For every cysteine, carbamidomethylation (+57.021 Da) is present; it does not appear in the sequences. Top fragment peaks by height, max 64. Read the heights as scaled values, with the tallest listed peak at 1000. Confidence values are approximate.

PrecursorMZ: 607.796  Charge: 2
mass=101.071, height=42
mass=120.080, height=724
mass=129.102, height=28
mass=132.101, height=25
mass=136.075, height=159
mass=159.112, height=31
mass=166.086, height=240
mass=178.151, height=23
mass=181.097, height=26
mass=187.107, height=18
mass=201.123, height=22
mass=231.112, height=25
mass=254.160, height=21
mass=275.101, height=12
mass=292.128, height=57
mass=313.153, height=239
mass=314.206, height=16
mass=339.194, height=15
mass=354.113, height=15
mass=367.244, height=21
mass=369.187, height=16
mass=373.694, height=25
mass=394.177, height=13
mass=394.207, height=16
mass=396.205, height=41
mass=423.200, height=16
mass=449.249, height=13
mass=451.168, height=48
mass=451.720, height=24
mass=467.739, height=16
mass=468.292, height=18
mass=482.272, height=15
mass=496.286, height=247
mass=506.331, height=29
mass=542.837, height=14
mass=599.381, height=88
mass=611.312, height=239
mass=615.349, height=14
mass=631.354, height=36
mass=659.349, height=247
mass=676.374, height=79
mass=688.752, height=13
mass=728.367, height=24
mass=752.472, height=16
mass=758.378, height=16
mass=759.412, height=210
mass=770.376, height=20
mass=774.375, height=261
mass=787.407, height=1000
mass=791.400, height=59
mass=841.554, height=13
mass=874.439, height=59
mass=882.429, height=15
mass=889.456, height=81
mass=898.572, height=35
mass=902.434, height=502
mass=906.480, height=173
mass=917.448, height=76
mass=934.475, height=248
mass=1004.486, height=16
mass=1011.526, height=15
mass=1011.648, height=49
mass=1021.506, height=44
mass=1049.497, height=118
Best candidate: DPRIEYQFF
Certainty: 0.99
Runners-up: n/a
PTMs: none | Elemental formula: C58H79N13O16 | Monoisotopic mass: 1213.5768 Da | Intensity explained: 71% | Backbone bonds with an ion: 6 of 8 | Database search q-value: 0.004 | From protein: UDP-glucose:glycoprotein glucosyltransferase 1 (UGGT1, Q9NYU2) | Position in protein: 961-969 | Residues the ladder does not order: D1-R3
Ion assignments: 787.407 int PRIEYQ, 120.080 imm. F, 902.434 b7, 774.375 b6, 496.286 int PRIE, 659.349 int PRIEY, 166.086 y1, 313.153 y2, 611.312 b5, 136.075 imm. Y, 1049.497 b8, 874.439 a7, 292.128 int YQ, 1021.506 a8, 101.071 imm. Q, 451.720 b7++, 254.160 int PR, 367.244 int PRI, 369.187 b3, 423.200 y3-H2O, 482.272 b4

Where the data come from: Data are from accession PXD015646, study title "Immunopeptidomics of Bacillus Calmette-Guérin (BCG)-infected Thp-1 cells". Conditions of this sample: organism: Homo sapiens infected with Mycobacterium bovis BCG; strain: THP-1; material: macrophage-like cells (PMA-differentiated); treatment: infection with BCG-GFP; extract: HLA class I-bound peptides (W6/32 immunoprecipitation); fraction: pooled even HPLC fractions. Protease: none. For these measurements the instrument was Orbitrap Fusion Lumos.